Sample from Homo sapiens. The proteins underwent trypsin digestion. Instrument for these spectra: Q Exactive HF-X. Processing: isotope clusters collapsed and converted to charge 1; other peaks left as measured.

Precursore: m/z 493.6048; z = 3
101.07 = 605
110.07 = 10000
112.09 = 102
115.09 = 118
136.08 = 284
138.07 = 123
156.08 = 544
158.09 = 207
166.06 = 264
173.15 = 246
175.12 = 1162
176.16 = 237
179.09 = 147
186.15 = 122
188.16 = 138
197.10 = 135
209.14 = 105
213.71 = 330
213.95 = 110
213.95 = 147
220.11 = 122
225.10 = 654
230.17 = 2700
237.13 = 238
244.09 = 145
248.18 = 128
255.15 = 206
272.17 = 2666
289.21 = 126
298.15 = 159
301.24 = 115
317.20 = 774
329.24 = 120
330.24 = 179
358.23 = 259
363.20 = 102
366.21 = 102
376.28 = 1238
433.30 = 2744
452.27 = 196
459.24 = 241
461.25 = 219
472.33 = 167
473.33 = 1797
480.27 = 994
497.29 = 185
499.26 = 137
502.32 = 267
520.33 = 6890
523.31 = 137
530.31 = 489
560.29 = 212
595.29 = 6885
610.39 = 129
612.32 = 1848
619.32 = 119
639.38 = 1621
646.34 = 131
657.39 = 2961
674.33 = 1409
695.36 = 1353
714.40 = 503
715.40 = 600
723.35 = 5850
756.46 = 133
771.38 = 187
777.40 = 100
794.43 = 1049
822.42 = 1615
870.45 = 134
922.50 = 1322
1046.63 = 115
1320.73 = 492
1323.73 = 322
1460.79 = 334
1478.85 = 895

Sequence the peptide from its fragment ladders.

The precursor has m/z 493.6048 and charge 3+, which gives a neutral mass of 1477.793 Da.

The y ladder begins at 19.018 (water plus a proton) and is read from the C-terminus:
y1 376.28: +357.26 = K(+229.16)
y2 433.30: +57.02 = G
y3 520.33: +87.03 = S
y4 657.39: +137.06 = H
y5 756.46: +99.07 = V
Subtracting the last y ion from MH+: 722.34 = a gap, not read here

Start at 1.007 (a proton) and follow the b series from the N-terminus:
b1 317.20: +316.19 = S with the terminal +229.16
b2 480.27: +163.07 = Y
b3 595.29: +115.02 = D
b4 723.35: +128.06 = Q
b5 822.42: +99.07 = V

With a calculated mass of 1477.793 Da, [TMT6plex]-SYDQVHSGK[TMT6plex] is the matched peptide.

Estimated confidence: high
Annotated peaks: y1 (376.28) | y2 (433.30) | y3 (520.33) | y4 (657.39) | y5 (756.46) | b1 (317.20) | b2 (480.27) | b3 (595.29) | b4 (723.35) | b5 (822.42) | y3-H2O (502.32) | y4-H2O (639.38) | a1 (289.21) | a2 (452.27) | a4 (695.36) | a5 (794.43) | int. HS-CO (197.10) | int. VH-CO (209.14) | int. HS (225.10) | int. VH (237.13) | int. DQ (244.09) | imm. Q (101.07) | imm. H (110.07) | imm. Y (136.08) | tag ion (230.17)